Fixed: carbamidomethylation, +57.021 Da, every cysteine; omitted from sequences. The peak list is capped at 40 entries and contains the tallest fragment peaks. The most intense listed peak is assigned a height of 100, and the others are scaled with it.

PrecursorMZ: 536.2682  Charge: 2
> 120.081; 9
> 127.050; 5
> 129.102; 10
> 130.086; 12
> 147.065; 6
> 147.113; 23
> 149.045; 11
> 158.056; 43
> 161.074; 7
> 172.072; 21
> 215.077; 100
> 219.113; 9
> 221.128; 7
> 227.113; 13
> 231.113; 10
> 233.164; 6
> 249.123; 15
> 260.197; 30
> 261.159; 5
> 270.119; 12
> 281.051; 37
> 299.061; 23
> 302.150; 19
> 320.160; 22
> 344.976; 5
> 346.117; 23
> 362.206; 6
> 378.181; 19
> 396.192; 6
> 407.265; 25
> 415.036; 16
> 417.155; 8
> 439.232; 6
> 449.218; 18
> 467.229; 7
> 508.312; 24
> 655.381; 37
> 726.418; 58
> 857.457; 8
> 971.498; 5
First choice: [Carbamyl]-GGGMAFTFLK
Chance of being right: 0.99
Lower-ranked matches: none
Modified residues: carbamylation on the N-terminus; Molecular formula: C49H74N12O13S; Calculated mass: 1070.5219 Da; Precursor error: -0.1 ppm; Cleavages seen: 9 of 9; Organism: Homo sapiens; Neutral mass: 1070.522 Da
Matched peaks: y1 147.113, y2 260.197, y3 407.265, y4 508.312, y5 655.381, y6 726.418, y7 857.457, y9 971.498, b2 158.056, b3 215.077, b4 346.117, b5 417.155, y1-H2O 129.102, y1-NH3 130.086, int(AF) 219.113, int(FT-CO) 221.128, int(FT-H2O) 231.113, int(FL-CO) 233.164, int(FT) 249.123, int(FL) 261.159, int(AFT-H2O) 302.150, int(AFT) 320.160, int(TFL) 362.206, int(FTF-H2O) 378.181, int(FTF) 396.192, int(AFTF) 467.229, immonium F 120.081

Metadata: This one is from Homo sapiens. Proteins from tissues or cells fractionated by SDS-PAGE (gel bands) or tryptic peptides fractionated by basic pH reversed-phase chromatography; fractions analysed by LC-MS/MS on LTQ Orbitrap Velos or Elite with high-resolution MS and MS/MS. Experimental condition: clinical group: histologically normal; time: adult; material: monocytes; extract: basic reversed-phase peptide fractionation; method: basic reversed-phase fractionation, LTQ Orbitrap Elite; fraction: 03. Fragmentation = HCD.